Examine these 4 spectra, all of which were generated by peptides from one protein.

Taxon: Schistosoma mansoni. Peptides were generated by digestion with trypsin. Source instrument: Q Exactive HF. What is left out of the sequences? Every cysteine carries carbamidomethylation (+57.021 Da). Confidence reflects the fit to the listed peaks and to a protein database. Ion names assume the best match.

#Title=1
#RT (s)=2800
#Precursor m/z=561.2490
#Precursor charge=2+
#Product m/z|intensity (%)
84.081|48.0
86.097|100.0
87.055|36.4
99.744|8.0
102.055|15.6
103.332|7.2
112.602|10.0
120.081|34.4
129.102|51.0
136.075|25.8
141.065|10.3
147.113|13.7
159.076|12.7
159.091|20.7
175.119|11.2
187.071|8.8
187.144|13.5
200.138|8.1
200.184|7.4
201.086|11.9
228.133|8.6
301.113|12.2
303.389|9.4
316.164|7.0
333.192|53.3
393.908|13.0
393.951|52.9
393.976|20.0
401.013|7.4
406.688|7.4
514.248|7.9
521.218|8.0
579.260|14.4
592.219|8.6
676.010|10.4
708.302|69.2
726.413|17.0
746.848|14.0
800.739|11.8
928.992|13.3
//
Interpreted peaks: y1 147.113 | y2 333.192 | y4 579.260 | y5 708.302 | b2 187.071 | b3 301.113 | y1-18 129.102 | y2-17 316.164 | a2 159.076 | Imm-K-17 84.081 | Imm-L/I 86.097 | Imm-N 87.055 | Imm-E 102.055 | Imm-W 159.091
Hits: {"ADNIEMDWK": "99%"}

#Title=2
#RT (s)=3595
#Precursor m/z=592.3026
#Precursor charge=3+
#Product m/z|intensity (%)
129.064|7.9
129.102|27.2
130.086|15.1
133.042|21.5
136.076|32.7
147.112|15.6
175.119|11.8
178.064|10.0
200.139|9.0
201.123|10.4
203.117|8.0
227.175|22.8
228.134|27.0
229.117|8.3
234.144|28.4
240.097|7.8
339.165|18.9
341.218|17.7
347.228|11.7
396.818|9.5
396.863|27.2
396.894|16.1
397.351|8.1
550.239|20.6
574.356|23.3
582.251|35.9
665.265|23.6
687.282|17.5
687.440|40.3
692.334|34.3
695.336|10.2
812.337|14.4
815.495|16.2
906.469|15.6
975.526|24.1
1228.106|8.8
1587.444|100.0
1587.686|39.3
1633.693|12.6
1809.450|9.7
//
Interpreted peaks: y1 147.112 | y2 234.144 | y3 347.228 | y5 574.356 | y6 687.440 | y7 815.495 | y8 975.526 | y1-18 129.102 | y1-17 130.086 | b2-17 240.097 | b3-17 339.165 | b5-18 582.251 | b6-18 695.336 | internal-LNI 341.218 | Imm-C(cam) 133.042
Hits: {"QQVEDLSCQLNILSK": "99%"}

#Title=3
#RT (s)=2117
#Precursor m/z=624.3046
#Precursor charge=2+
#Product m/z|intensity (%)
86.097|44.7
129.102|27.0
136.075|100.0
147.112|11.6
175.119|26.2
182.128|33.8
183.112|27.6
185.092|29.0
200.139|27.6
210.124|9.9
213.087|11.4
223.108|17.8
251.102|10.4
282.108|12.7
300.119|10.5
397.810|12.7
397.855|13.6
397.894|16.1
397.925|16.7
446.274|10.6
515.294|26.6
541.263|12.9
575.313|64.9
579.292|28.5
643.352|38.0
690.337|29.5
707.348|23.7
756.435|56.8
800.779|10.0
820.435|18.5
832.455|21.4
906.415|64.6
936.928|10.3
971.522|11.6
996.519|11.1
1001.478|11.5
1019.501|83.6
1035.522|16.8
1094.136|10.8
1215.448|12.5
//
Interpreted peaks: y1 175.119 | y5 579.292 | y6 707.348 | y7 820.435 | y9 1035.522 | b2 213.087 | b3 300.119 | b5 541.263 | y5-64 515.294 | y6-64 643.352 | y7-64 756.435 | y9-64 971.522 | b3-18 282.108 | a2 185.092 | Imm-L/I 86.097
Hits: {"DPSQLQSAVM(+15.99)R": "99%"}
Another precursor seems to contribute: QVLSEDEGTLR/2 at m/z 623.82, with y4 446.274 | y5 575.313 | y6 690.337 | y8 906.415 | y9 1019.501

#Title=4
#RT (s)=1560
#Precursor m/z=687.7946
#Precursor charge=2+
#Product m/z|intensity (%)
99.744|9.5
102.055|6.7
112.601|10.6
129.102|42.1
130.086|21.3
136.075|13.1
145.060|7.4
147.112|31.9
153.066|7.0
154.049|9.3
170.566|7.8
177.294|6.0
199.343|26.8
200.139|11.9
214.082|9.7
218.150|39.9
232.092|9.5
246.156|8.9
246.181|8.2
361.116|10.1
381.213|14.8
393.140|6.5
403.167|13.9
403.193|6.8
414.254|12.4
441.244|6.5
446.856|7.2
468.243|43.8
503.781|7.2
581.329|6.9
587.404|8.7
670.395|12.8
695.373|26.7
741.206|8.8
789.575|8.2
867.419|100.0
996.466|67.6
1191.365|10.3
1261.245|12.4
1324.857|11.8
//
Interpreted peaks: y1 147.112 | y2 218.150 | y3 381.213 | y4 468.243 | y5 581.329 | y6 695.373 | y8 867.419 | y9 996.466 | b2 145.060 | b3 232.092 | y1-18 129.102 | y1-17 130.086 | y2-18 200.139 | b3-18 214.082 | b4-18 361.116 | Imm-E 102.055 | Imm-Y 136.075
Hits: {"SGSM(+15.99)EGDNISYAK": "99%"}

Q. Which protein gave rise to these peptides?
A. Putative vacuolar protein sorting 26, vps26 (A0A3Q0KV65).

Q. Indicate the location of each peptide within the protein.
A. SGSMEGDNISYAK (304-316), DPSQLQSAVMR (453-463), ADNIEMDWK (473-481), QQVEDLSCQLNILSK (602-616).

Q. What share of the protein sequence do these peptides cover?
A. 48 of 828 residues, which is 6%.